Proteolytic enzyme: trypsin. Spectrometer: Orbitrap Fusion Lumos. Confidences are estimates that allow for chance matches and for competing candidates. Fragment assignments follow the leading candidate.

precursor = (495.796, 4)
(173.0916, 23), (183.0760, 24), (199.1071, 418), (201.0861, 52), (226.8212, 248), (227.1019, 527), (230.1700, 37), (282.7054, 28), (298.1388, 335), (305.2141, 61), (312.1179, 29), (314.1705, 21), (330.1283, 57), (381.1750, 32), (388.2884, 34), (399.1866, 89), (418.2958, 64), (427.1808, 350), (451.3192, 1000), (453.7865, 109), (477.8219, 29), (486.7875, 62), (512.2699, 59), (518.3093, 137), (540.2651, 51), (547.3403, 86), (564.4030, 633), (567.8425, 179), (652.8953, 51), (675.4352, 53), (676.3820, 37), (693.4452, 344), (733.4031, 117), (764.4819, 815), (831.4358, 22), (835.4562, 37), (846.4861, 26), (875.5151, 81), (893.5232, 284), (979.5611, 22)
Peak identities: 305.2141 -> cleaved tag, 418.2958 -> b_1, 451.3192 -> y_1, 453.7865 -> y_5^2, 518.3093 -> y_6^2, 547.3403 -> b_2, 567.8425 -> y_7^2, 652.8953 -> y_9^2, 676.3820 -> b_3, 733.4031 -> b_4, 846.4861 -> b_5
Putative IDs:
#1 [+304.2071]-LEEGLVELRGEK[+304.2071] - high
Modifications: a TMTpro tag on the N-terminus and a TMTpro tag on K12; Monoisotopic mass: 1979.1548 Da; Bond coverage: 8 of 11; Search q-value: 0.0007; Residues whose order the peaks leave open: L8-E11